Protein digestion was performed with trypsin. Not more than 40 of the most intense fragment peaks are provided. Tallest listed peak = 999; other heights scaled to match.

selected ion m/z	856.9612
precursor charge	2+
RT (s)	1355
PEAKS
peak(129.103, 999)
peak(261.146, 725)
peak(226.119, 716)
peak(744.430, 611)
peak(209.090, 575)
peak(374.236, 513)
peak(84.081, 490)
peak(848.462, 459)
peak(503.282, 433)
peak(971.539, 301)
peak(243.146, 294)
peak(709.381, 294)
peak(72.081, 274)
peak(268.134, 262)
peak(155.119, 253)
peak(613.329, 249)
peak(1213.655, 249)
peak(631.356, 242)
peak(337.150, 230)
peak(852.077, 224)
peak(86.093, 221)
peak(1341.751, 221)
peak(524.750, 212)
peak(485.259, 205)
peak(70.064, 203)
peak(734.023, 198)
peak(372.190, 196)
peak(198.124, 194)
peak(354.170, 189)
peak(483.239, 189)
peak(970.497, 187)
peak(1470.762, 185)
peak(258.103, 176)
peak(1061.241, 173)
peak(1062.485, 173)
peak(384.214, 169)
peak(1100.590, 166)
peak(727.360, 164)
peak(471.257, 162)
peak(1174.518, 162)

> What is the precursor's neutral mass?
The value is 1711.908 Da, the product of (m/z − 1.00728) and 2.

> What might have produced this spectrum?
NKEQLENILQEIGGK, high

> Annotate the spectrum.
84.081 -> imm. K-NH3, 129.103 -> y1-H2O+, 226.119 -> b2-NH3+, 243.146 -> b2+, 261.146 -> y3+, 354.170 -> b3-H2O+, 372.190 -> b3+, 374.236 -> y4+, 483.239 -> b4-NH3+, 485.259 -> b8++, 503.282 -> y5+, 613.329 -> b5+, 631.356 -> y6+, 727.360 -> y13-NH3++, 744.430 -> y7+, 848.462 -> p-NH3++, 971.539 -> y9+, 1100.590 -> y10+, 1213.655 -> y11+, 1341.751 -> y12+, 1470.762 -> y13+